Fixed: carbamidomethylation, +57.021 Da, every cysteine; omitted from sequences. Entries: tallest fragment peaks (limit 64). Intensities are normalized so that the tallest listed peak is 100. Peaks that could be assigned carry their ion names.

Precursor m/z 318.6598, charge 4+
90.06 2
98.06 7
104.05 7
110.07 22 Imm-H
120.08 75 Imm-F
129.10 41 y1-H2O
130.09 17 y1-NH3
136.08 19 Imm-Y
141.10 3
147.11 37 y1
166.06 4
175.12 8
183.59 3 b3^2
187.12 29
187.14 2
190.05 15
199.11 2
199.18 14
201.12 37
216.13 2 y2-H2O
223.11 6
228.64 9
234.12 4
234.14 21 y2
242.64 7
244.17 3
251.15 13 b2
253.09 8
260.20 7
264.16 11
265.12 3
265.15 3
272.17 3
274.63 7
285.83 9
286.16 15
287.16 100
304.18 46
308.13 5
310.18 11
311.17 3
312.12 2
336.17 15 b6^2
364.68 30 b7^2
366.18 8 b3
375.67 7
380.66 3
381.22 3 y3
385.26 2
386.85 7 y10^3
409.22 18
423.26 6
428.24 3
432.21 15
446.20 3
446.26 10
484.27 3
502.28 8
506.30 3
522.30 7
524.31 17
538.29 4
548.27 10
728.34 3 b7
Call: IHDPAHGYFSK (firm)
PTMs: none | Chemical formula: C59H82N16O16 | Calculated mass: 1270.6095 Da | Precursor mass error: +0.5 ppm | Explained intensity: 38% | Cleavages seen: 8 of 10 | Source protein: Glycoside hydrolase family protein 48 (PSYICH_LOCUS4914, A0A9P0CRY6) | Precursor neutral mass: 1270.610 Da

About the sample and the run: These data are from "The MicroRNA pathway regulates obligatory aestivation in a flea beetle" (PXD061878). The sample derives from Psylliodes chrysocephalus. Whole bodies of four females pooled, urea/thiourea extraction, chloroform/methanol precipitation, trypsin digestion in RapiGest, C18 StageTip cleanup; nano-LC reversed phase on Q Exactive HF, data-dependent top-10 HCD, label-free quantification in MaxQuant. Conditions of this sample: material: whole body, adult females (pool of 4). Digested with trypsin. Dissociation method: HCD.